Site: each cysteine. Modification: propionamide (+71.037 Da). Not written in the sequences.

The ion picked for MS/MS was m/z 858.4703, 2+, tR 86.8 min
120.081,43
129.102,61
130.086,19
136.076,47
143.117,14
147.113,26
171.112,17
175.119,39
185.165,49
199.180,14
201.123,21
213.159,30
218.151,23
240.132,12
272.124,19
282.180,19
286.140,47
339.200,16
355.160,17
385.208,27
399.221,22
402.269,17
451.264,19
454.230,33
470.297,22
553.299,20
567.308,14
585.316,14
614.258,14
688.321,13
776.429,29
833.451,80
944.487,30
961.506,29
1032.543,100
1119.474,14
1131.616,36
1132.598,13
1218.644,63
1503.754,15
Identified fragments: y1-H2O at 129.10, y1-NH3 at 130.09, Y immonium at 136.08, internal GL-CO at 143.12, y1 at 147.11, internal GL at 171.11, a2 at 185.17, y2-NH3 at 201.12, b2 at 213.16, y2 at 218.15, internal VDG at 272.12, internal DGL at 286.14, b4 at 385.21, y4 at 402.27, b6-H2O at 567.31, b6 at 585.32, y7 at 776.43, y8 at 833.45, y9-NH3 at 944.49, y9 at 961.51, y10 at 1032.54, y11 at 1131.62, y12 at 1218.64
Candidate: LVDGLSVAQGPNYALAK
Assignment confidence: very high, 99%
Other contenders: -
Formula: C77H126N20O24
Cleavages seen: 11 of 16
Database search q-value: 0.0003
Neutral mass: 1714.926 Da

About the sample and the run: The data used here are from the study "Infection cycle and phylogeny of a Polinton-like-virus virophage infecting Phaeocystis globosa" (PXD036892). The sample: method: Q Exactive HF. The enzyme used for digestion was trypsin. Spectra were acquired by HCD fragmentation.